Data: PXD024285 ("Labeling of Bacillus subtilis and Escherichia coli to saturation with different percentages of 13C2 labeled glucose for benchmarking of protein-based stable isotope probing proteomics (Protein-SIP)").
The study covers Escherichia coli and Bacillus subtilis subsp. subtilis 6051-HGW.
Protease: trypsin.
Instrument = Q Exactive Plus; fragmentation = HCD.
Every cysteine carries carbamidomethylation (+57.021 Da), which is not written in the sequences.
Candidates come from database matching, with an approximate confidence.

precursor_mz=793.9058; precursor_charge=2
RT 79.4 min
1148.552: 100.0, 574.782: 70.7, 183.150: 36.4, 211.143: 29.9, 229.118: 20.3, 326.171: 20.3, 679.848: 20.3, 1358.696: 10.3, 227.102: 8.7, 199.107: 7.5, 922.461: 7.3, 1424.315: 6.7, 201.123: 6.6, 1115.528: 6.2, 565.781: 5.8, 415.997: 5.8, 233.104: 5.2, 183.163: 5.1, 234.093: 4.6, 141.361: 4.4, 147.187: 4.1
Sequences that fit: {"VEPLPESEYSAPLR": "90%"}
Modifications: none; Monoisotopic mass: 1585.7988 Da; Mass error: -1.1 ppm; Share of listed intensity explained: 89%; Cleavages seen: 4 of 13; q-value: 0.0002; Protein: Phosphoglycerol transferase I (mdoB, Q8XB59); Residues: 523-536; Organism: Escherichia coli; Observed mass: 1585.797 Da
Annotation: [(183.15, "int. PL-CO"), (199.11, "int. EP-CO"), (201.12, "a2"), (211.14, "int. PL"), (227.10, "int. EP"), (229.12, "b2"), (326.17, "b3"), (565.78, "y10-H2O++"), (574.78, "y10++"), (679.85, "y12++"), (922.46, "y8"), (1148.55, "y10"), (1358.70, "y12")]